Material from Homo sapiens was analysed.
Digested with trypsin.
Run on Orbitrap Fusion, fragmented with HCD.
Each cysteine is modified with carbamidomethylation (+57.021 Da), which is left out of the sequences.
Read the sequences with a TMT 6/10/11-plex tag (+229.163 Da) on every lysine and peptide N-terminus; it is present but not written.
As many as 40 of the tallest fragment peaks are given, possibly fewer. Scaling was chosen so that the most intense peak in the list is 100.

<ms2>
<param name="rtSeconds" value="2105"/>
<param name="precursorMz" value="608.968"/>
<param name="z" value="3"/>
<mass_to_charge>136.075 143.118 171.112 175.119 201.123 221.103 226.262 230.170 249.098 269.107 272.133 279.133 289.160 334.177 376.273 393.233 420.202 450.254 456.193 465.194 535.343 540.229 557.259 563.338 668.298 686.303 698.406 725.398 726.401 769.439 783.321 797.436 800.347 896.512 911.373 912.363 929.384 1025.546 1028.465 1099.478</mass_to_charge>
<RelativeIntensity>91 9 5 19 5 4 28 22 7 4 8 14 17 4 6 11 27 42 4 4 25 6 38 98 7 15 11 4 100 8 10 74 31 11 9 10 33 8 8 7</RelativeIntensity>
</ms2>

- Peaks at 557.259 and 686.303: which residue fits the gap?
  The separation is 129.044, consistent with glutamate (E) at residue mass 129.043.

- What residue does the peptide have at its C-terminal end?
  R (arginine).

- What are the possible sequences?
  YGIYAVENEHMNR
Confidence in the match: 99%

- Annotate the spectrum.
  b(4) at 726.401 | b(3) at 563.338 | Y immonium at 136.075 | b(5) at 797.436 | b(2) at 450.254 | y(4) at 557.259 | y(7) at 929.384 | y(6) at 800.347 | y(3) at 420.202 | a(3) at 535.343 | intact tag at 230.170 | y(1) at 175.119 | y(2) at 289.160 | y(5) at 686.303 | y(4)++ at 279.133 | a(4) at 698.406 | b(6) at 896.512 | b(1) at 393.233 | y(6)-NH3 at 783.321 | y(7)-NH3 at 912.363 | GI-CO internal at 143.118 | y(7)-H2O at 911.373 | y(8) at 1028.465 | y(2)-NH3 at 272.133 | b(7) at 1025.546 | a(5) at 769.439 | y(5)-H2O at 668.298 | y(4)-NH3 at 540.229 | GI internal at 171.112 | HM internal at 269.107 | y(7)-H2O++ at 456.193 | y(7)++ at 465.194 | GIY internal at 334.177

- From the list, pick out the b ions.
  b1, b2, b3, b4, b5, b6 and b7.